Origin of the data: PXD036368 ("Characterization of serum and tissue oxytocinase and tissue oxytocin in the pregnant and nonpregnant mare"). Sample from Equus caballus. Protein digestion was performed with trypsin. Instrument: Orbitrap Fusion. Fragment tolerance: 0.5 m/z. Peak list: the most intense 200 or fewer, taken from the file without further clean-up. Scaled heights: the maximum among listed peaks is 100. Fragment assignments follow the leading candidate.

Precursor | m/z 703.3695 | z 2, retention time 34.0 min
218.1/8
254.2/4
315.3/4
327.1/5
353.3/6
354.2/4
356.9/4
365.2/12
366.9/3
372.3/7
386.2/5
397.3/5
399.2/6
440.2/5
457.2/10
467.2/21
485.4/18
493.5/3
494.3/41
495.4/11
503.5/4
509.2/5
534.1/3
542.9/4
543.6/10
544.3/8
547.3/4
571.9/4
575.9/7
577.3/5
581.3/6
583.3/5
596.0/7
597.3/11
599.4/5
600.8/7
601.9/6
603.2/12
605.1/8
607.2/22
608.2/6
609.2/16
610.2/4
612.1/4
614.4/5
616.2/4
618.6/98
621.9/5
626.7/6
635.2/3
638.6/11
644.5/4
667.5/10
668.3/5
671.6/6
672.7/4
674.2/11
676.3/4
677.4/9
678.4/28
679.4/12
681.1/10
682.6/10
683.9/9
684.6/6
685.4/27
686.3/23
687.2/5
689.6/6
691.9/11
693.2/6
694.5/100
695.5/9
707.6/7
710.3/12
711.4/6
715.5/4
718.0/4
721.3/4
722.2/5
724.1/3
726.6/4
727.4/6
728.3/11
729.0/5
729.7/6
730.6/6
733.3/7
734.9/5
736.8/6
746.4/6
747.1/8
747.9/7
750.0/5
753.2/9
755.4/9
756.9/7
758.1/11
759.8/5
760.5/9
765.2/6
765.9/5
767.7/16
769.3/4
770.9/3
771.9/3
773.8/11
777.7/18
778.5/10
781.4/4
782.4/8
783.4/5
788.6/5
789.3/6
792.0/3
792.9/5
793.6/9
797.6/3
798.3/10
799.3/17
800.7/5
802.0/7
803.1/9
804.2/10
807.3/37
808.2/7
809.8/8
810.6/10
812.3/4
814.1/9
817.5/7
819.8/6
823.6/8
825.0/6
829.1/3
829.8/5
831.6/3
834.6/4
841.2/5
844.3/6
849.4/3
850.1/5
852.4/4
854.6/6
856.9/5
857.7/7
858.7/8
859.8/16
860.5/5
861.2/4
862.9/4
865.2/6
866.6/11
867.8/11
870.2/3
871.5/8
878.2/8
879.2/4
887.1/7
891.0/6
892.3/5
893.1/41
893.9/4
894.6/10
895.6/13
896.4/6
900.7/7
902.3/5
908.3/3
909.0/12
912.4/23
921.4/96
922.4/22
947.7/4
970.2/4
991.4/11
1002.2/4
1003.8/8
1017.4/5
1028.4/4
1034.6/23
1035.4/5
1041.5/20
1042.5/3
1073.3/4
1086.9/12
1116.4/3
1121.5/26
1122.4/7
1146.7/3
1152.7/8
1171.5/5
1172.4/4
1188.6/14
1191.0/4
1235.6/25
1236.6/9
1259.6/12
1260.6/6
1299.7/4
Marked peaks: [(218.1, "y2"), (365.2, "y3"), (372.3, "b4"), (457.2, "a5"), (467.2, "b5-H2O"), (485.4, "b5"), (494.3, "y4"), (495.4, "y4 isotope"), (599.4, "b6"), (607.2, "y5"), (608.2, "y5 isotope"), (618.6, "y11^2"), (678.4, "y6"), (679.4, "y6 isotope"), (694.5, "parent-H2O^2"), (710.3, "b7-H2O"), (728.3, "b7"), (782.4, "b8-NH3"), (783.4, "b8-NH3 isotope"), (799.3, "b8"), (807.3, "y7"), (808.2, "y7 isotope"), (912.4, "b9"), (921.4, "y8"), (922.4, "y8 isotope"), (1034.6, "y9"), (1035.4, "y9 isotope"), (1041.5, "b10"), (1042.5, "b10 isotope"), (1121.5, "y10"), (1122.4, "y10 isotope"), (1188.6, "b11"), (1235.6, "y11"), (1236.6, "y11 isotope"), (1259.6, "b12"), (1260.6, "b12 isotope")]
Leading candidate: AVNSLNEALEFAK (99%)
Modifications: none | Molecular formula: C62H100N16O21 | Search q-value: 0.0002 | Stretches of unproven order: A1-V2